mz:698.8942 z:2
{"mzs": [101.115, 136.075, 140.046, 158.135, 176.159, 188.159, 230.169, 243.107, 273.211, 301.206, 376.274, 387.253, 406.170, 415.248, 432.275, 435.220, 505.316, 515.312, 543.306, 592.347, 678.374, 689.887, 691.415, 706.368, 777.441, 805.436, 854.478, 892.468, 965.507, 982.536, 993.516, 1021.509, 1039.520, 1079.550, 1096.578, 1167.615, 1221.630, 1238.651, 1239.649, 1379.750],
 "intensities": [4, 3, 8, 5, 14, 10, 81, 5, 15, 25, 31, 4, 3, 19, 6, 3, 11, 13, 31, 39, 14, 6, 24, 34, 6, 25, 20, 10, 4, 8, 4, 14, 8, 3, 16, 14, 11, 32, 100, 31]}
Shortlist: {"[+229.1629]-ANQYVSEK[+229.1629]": 0.99}
Molecular formula: C56[13C]8H103N13[15N]2O19 | Precursor mass error: -1.8 ppm | Cleavages seen: 7 of 7 | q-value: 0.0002 | Protein match: Uncharacterized protein (NEMVEDRAFT_v1g160716, A7RMW0) | Position in protein: 15-22 | Species: Nematostella vectensis | Neutral mass: 1395.774 Da
Identified fragments: 230.169 = tag ion, 592.347 = y3, 706.368 = b4, 376.274 = y1, 543.306 = b3, 301.206 = b1, 805.436 = b5, 691.415 = y4, 854.478 = y5, 415.248 = b2, 1096.578 = y7, 273.211 = a1, 678.374 = a4, 1021.509 = b7, 515.312 = a3, 505.316 = y2, 892.468 = b6, 982.536 = y6, 777.441 = a5, 689.887 = precursor-H2O^2+, 243.107 = int. NQ, 387.253 = a2, 993.516 = a7, 965.507 = y6-NH3, 406.170 = int. NQY, 1079.550 = y7-NH3, 136.075 = imm. Y

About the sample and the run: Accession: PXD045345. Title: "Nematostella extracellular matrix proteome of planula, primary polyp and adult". The sample material stems from Nematostella vectensis. Recorded for this sample: material: decellularized mesoglea (extracellular matrix). The digest was prepared with trypsin. Spectra were acquired on Q Exactive.